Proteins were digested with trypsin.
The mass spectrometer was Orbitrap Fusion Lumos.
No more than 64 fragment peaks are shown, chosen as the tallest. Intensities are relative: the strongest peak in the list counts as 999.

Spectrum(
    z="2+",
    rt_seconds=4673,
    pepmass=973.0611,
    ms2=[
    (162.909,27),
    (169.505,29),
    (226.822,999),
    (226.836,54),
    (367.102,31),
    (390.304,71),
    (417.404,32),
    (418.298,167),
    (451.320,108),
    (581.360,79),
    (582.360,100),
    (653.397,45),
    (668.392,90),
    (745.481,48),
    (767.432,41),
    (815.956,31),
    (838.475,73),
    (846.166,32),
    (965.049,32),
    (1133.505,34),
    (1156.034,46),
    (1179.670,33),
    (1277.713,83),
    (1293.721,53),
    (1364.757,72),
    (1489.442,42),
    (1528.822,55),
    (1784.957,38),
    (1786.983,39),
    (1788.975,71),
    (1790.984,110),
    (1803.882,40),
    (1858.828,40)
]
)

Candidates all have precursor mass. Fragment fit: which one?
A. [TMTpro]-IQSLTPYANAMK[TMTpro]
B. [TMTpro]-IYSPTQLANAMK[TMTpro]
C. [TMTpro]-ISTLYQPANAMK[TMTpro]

B: [TMTpro]-IYSPTQLANAMK[TMTpro]. Series b and y, matched ions: 6 for A, 10 for B and 6 for C.

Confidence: 0.99
Fragment matches: 418.30 (b1+), 451.32 (y1+), 582.36 (y2+), 668.39 (b3+), 1277.71 (y9+), 581.36 (b2+), 838.48 (y5+), 1364.76 (y10+), 390.30 (a1+), 653.40 (y3+), 767.43 (y4+)